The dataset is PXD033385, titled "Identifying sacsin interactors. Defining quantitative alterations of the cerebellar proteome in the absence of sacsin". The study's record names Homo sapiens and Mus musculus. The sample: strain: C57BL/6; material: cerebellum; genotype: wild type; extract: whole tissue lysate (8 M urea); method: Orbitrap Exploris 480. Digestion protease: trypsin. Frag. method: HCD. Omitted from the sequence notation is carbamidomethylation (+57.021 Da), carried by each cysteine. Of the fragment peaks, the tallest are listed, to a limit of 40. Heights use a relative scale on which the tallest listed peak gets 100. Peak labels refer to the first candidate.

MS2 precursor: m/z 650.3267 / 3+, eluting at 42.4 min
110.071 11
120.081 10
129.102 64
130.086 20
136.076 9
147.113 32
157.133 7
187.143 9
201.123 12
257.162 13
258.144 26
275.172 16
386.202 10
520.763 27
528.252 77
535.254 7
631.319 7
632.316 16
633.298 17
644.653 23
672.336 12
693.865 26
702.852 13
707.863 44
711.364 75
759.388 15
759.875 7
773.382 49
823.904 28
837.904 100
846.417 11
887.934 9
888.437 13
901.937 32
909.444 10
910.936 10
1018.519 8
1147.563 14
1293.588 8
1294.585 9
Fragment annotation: 147.113 [y1+ +K], 275.172 [y2+ +Q], 535.254 [y4+ +ME], 909.444 [y7+ +FNL], 711.364 [y11++], 528.252 [b5+], 520.763 [b9++], 707.863 [b12++ +FNL], 773.382 [b13++ +M], 837.904 [b14++ +E], 901.937 [b15++ +Q], 129.102 [y1-H2O+], 130.086 [y1-NH3+], 257.162 [y2-H2O+], 258.144 [y2-NH3+], 386.202 [y3-H2O+], 702.852 [y11-NH3++], 759.875 [y12-H2O++], 644.653 [precursor-NH3+++], 120.081 [imm F]
Candidate peptides: {"NRAADLRQDFNLMEQK": "fairly confident, 90%"}
Mods: none
Molecular formula: C81H133N27O27S
Precursor error: -0.1 ppm
Intensity explained: 72%
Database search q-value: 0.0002
Precursor neutral mass: 1947.958 Da